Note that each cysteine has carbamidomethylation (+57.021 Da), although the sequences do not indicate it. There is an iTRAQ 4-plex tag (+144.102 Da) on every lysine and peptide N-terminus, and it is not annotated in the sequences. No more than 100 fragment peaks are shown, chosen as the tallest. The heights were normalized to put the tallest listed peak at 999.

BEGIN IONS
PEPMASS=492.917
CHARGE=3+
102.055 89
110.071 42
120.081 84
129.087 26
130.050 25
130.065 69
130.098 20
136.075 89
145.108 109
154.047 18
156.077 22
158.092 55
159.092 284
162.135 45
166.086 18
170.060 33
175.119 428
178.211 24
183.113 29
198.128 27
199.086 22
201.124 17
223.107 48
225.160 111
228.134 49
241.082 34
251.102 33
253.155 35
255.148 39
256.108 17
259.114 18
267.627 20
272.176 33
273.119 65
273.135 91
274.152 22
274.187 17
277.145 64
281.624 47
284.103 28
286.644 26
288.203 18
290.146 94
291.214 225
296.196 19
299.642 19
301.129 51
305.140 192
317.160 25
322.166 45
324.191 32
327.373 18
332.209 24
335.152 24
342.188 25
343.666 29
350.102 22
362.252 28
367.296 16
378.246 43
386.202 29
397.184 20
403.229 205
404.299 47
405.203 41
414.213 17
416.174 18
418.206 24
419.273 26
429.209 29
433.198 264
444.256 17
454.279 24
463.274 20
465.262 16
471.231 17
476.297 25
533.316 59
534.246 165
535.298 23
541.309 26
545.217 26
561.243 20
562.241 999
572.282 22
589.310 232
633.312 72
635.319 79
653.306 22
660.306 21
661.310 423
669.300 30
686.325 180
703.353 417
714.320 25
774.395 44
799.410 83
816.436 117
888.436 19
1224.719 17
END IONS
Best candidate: CQEVINWLDR
Probability: 99%
Modifications: only the fixed ones
Monoisotopic mass: 1475.7313 Da
Intensity explained: 69%
Backbone bonds with an ion: 9 of 9
Observed mass: 1475.729 Da
Order not shown by the fragments: none
Fragment ions:
- y1 +R, 175.119
- y2 +D, 290.146
- y3 +L, 403.229
- y4 +W, 589.310
- y5 +N, 703.353
- y6 +I, 816.436
- b1 +C, 305.140
- b2 +Q, 433.198
- b3 +E, 562.241
- b4 +V, 661.310
- b5 +I, 774.395
- b6 +N, 888.436
- y1-NH3, 158.092
- y2-NH3, 273.119
- y3-NH3, 386.202
- y4-NH3, 572.282
- y4-NH3(2+), 286.644
- y5-NH3, 686.325
- y5-NH3(2+), 343.666
- y6-NH3, 799.410
- b2-NH3, 416.174
- b3-NH3, 545.217
- a1, 277.145
- a2, 405.203
- a3, 534.246
- a4, 633.312
- internal IN, 228.134
- internal NW-CO, 273.135
- internal NW, 301.129
- internal INW, 414.213
- Imm-E, 102.055
- Imm-W, 159.092
- tag ion, 145.108

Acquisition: Sample: Mus musculus. Recorded for this sample: material: sperm; itraq mix: Cmtm4 knockout and wild type. enzyme=trypsin. Spectra were acquired on Q Exactive.